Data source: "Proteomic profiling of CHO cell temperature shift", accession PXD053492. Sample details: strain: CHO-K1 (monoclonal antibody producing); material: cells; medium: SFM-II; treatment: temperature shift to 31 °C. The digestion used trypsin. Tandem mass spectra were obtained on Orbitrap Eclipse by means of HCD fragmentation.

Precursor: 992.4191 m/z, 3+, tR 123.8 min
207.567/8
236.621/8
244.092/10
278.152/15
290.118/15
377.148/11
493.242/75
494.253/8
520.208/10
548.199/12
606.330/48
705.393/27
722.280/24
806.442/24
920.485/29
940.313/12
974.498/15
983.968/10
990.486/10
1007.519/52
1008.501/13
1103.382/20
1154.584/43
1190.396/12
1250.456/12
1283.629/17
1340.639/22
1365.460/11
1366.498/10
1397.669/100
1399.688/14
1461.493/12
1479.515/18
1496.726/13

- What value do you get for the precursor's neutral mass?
  The expression (m/z − 1.00728) × 3 evaluates to 2974.235 Da.

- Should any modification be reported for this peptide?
  No, nothing to report.

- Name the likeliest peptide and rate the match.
  MASPDGYDCYFDNVGGEFSNTVISQMK, 0.99

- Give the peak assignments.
  int GGE at 244.092 | y2+ at 278.152 | b3+ at 290.118 | int FDN at 377.148 | y4+ at 493.242 | int PDGYD at 548.199 | y5+ at 606.330 | y6+ at 705.393 | b7+ at 722.280 | y7+ at 806.442 | y8+ at 920.485 | b9+ at 940.313 | y9-NH3+ at 990.486 | y9+ at 1007.519 | b10+ at 1103.382 | y10+ at 1154.584 | b11+ at 1250.456 | y11+ at 1283.629 | y12+ at 1340.639 | b12+ at 1365.460 | y13+ at 1397.669 | b13-H2O+ at 1461.493 | b13+ at 1479.515 | y14+ at 1496.726

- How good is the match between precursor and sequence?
  Taking 992.4226 as the calculated m/z, the error equals -3.5 ppm.